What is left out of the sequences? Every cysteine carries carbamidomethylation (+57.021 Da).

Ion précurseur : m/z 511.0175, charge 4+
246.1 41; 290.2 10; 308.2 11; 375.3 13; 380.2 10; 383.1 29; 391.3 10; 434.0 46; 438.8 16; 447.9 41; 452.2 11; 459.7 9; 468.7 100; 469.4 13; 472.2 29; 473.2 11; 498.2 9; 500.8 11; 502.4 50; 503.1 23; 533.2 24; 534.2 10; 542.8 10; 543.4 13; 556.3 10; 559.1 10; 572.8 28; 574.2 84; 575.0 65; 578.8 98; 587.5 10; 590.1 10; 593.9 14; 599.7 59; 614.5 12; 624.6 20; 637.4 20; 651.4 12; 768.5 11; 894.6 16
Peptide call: GLHHSAGPHPPGKGPAAPEAR
Estimated probability: 0.99
Modifications: none
Mass error: +0.3 ppm
Explained intensity: 50%
Backbone bonds with an ion: 10 of 20
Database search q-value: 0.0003
Source protein: Anaphase-promoting complex subunit 2 (TPRN, A0A8C0MAY9)
Taxon: Canis lupus
Residues the ladder does not order: G1-L2, S5-H9, P10-K13, G14-P15, A20-R21
Fragment ions:
| m/z | ion |
|---|---|
| 246.1 | y2 |
| 290.2 | b3-H2O |
| 308.2 | b3 |
| 375.3 | y3 |
| 447.9 | b9^2+ |
| 472.2 | y4 |
| 473.2 | y4 isotope |
| 533.2 | y17^3+ |
| 543.4 | y5 |
| 574.2 | y12^2+ |
| 578.8 | y18^3+ |
| 599.7 | b19^3+ |
| 614.5 | y6 |
| 624.6 | y19^3+ |
| 637.4 | b13^2+ |
| 768.5 | y8 |
| 894.6 | b9 |

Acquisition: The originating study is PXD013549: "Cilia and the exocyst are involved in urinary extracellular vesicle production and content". Origin (species): Canis lupus familiaris. Enzymatic digestion was performed using trypsin. Recorded on LTQ Orbitrap Elite. MS2 resolution: low (0.5 m/z tolerance).